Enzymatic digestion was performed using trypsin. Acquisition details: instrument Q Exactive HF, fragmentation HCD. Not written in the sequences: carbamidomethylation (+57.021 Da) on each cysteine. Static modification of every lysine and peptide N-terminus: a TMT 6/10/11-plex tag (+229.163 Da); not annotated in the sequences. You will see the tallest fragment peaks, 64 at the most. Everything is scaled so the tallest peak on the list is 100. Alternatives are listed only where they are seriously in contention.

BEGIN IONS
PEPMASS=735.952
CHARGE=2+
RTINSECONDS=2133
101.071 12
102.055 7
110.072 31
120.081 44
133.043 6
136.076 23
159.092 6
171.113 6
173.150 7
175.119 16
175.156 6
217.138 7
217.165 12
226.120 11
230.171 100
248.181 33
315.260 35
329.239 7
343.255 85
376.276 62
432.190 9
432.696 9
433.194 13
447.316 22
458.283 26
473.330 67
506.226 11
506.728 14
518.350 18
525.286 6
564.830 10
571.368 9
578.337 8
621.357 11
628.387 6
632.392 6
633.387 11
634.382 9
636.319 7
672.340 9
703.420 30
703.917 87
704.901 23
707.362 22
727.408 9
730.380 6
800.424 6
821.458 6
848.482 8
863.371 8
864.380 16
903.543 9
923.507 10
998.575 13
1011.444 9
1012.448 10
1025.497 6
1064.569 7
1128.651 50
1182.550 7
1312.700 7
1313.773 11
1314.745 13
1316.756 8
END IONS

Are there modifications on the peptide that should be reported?
No modification to report.

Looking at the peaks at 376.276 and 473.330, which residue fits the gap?
Gap: 97.054 | Match: proline (P) | Residue mass: 97.053

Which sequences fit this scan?
LPQSITEPK
Conf.: secure, 99%
Close rivals: none in contention

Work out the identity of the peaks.
101.071 [imm. Q]; 102.055 [imm. E]; 230.171 [tag ion]; 315.260 [a1]; 343.255 [b1]; 376.276 [y1]; 473.330 [y2]; 564.830 [y8 2+]; 703.420 [y4]; 903.543 [y6]; 998.575 [b7]; 1128.651 [y8]

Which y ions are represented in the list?
y1, y2, y4, y6 and y8.

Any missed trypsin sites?
No, none.